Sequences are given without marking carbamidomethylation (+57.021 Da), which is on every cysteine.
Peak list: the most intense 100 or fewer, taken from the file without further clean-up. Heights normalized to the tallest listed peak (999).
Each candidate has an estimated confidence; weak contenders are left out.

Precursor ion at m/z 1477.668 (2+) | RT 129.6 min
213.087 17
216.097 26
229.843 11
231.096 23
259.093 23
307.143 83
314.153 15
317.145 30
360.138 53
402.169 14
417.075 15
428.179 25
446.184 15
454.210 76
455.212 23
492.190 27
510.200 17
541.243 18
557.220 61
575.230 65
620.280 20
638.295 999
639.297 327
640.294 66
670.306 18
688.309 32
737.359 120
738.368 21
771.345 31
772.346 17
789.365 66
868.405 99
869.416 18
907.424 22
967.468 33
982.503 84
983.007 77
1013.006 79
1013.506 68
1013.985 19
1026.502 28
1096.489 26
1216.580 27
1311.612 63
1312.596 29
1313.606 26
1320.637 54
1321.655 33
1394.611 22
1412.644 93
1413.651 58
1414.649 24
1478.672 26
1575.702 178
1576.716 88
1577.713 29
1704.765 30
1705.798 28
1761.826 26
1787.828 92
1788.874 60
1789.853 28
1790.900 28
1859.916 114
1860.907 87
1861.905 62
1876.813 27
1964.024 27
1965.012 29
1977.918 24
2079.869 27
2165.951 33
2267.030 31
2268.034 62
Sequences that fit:
* SQTEEITSTTDSVYTGGTEVMVPSFCK (prob. 0.99)
Elemental formula: C124H196N30O49S2 | Matched intensity: 71% | Protein match: E3 SUMO-protein ligase RanBP2 (RANBP2, P49792) | Location: 2766-2792 | Order taken from the database: S1-Q2, S8-T9, S12-V13, G16-E19, C26-K27
Fragment matches: 307.14 (y2 +CK); 454.21 (y3 +F); 541.24 (y4 +S); 638.30 (y5 +P); 737.36 (y6 +V); 868.41 (y7 +M); 967.47 (y8 +V); 1311.61 (y12); 1412.64 (y13 +T); 1575.70 (y14 +Y); 1761.83 (y16 +SV); 1876.81 (y17 +D); 1977.92 (y18 +T); 2165.95 (y20 +ST); 2267.03 (y21 +T); 216.10 (b2 +SQ); 317.15 (b3 +T); 446.18 (b4 +E); 575.23 (b5 +E); 688.31 (b6 +I); 789.37 (b7 +T); 620.28 (y5-H2O); 428.18 (b4-H2O); 557.22 (b5-H2O); 670.31 (b6-H2O); 771.35 (b7-H2O); 213.09 (internal TE-H2O); 231.10 (internal TE); 259.09 (internal EE); 360.14 (internal TEE); 492.19 (internal PSFC); 455.21 (y3+i); 639.30 (y5+i); 640.29 (y5+2i); 738.37 (y6+i); 772.35 (b7-H2O+i); 869.42 (y7+i); 1413.65 (y13+i); 1414.65 (y13+2i); 1576.72 (y14+i); 1577.71 (y14+2i); 2268.03 (y21+i)

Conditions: The sample material stems from Homo sapiens. The sample: strain: K562; treatment: none (nuclear proteome); extract: nuclear extract, FASP digest; method: label-free, SAX fractionation; fraction: SAX pH 3. Cleavage enzyme: trypsin. The peptide ions were fragmented by HCD.